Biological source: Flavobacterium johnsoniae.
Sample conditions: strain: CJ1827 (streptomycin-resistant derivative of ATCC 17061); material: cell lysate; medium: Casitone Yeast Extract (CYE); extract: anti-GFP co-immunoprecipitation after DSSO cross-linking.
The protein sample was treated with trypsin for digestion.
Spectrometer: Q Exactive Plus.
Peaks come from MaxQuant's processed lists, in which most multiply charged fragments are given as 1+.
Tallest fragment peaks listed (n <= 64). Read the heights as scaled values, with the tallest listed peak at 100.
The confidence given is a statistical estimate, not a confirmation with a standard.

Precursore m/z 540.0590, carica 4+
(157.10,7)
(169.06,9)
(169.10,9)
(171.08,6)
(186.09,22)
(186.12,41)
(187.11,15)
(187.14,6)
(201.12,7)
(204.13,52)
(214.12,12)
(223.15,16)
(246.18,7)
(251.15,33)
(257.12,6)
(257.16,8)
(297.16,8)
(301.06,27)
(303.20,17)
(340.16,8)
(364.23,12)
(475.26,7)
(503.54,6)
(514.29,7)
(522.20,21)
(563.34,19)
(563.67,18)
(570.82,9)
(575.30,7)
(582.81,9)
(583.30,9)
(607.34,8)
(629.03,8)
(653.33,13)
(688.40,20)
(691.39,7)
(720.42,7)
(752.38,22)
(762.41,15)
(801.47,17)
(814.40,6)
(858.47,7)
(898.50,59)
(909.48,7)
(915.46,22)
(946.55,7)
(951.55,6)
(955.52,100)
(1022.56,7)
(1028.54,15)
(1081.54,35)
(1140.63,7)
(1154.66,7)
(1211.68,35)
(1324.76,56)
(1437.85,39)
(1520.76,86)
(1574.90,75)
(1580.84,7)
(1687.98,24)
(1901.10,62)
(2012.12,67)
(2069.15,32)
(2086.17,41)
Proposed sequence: AGQNVLHILAGKPNQAEIVK[Carbamidomethyl]
Confidence: moderate
Also possible: none in contention
Annotated peaks:
(157.10,7) [n/a]
(169.06,9) [n/a]
(169.10,9) [n/a]
(171.08,6) [n/a]
(186.09,22) [GQ internal]
(186.12,41) [y_1-H2O]
(187.11,15) [y_1-NH3]
(187.14,6) [n/a]
(201.12,7) [n/a]
(204.13,52) [y_1]
(214.12,12) [NV internal]
(223.15,16) [LH-CO internal]
(246.18,7) [n/a]
(251.15,33) [LH internal]
(257.12,6) [b_3]
(257.16,8) [AGK internal]
(297.16,8) [n/a]
(301.06,27) [n/a]
(303.20,17) [y_2]
(340.16,8) [PNQ internal]
(364.23,12) [LHI internal]
(475.26,7) [n/a]
(503.54,6) [n/a]
(514.29,7) [n/a]
(522.20,21) [n/a]
(563.34,19) [y_15³⁺]
(563.67,18) [n/a]
(570.82,9) [y_10²⁺]
(575.30,7) [n/a]
(582.81,9) [n/a]
(583.30,9) [n/a]
(607.34,8) [n/a]
(629.03,8) [n/a]
(653.33,13) [n/a]
(688.40,20) [n/a]
(691.39,7) [n/a]
(720.42,7) [n/a]
(752.38,22) [n/a]
(762.41,15) [n/a]
(801.47,17) [n/a]
(814.40,6) [n/a]
(858.47,7) [y_7]
(898.50,59) [n/a]
(909.48,7) [n/a]
(915.46,22) [n/a]
(946.55,7) [b_9]
(951.55,6) [n/a]
(955.52,100) [y_8]
(1022.56,7) [n/a]
(1028.54,15) [n/a]
(1081.54,35) [n/a]
(1140.63,7) [y_10]
(1154.66,7) [n/a]
(1211.68,35) [y_11]
(1324.76,56) [y_12]
(1437.85,39) [y_13]
(1520.76,86) [n/a]
(1574.90,75) [y_14]
(1580.84,7) [n/a]
(1687.98,24) [y_15]
(1901.10,62) [y_17]
(2012.12,67) [y_18-NH3]
(2069.15,32) [y_19-NH3]
(2086.17,41) [y_19]